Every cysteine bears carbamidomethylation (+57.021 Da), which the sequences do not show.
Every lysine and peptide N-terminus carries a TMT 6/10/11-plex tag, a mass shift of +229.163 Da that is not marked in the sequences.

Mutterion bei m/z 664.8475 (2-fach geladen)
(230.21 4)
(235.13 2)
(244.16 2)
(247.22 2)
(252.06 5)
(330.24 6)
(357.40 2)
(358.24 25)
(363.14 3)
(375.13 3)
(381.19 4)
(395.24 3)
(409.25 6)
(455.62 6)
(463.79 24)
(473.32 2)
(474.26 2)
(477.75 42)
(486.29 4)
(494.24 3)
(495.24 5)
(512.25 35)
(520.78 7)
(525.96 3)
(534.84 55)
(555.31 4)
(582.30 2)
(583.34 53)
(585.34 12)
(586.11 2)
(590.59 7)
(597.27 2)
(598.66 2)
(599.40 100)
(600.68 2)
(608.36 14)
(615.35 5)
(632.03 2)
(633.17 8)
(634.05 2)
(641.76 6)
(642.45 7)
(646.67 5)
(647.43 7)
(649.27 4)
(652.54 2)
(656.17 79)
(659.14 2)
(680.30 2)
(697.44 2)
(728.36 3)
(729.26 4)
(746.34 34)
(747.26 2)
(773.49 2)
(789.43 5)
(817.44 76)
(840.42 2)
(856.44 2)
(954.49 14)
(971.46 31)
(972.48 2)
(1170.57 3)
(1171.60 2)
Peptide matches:
1. QPQPHHNEL: 99%
Chemical formula: C55[13C]4H90N17[15N]O17 | Calculated mass: 1327.6836 Da | Matched intensity: 78% | Backbone bonds with an ion: 7 of 8 | Observed mass: 1327.680 Da | Residues whose order the peaks leave open: P2-Q3
Interpreted peaks: 375.13 [y3], 512.25 [y4], 649.27 [y5], 746.34 [y6], 971.46 [y8], 486.29 [y8²⁺], 358.24 [b1], 583.34 [b3], 817.44 [b5], 954.49 [b6], 477.75 [b6²⁺], 534.84 [b7²⁺], 599.40 [b8²⁺], 244.16 [y2-NH3], 494.24 [y4-H2O], 495.24 [y4-NH3], 728.36 [y6-H2O], 729.26 [y6-NH3], 856.44 [y7-H2O], 330.24 [a1], 555.31 [a3], 789.43 [a5], 656.17 [p-H2O²⁺], 747.26 [y6 13C], 972.48 [y8 13C]

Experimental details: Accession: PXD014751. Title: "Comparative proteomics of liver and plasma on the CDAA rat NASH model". The sample comes from Rattus norvegicus. Sample details: strain: Han Wistar (RjHan:WI); time: 12 weeks on diet; diet: CDAA and CSAA animals mixed in one TMT plex. Proteins were subjected to digestion with trypsin. Recorded with CID fragmentation (instrument: Orbitrap Fusion Lumos). MS2 resolution: low (0.5 m/z tolerance).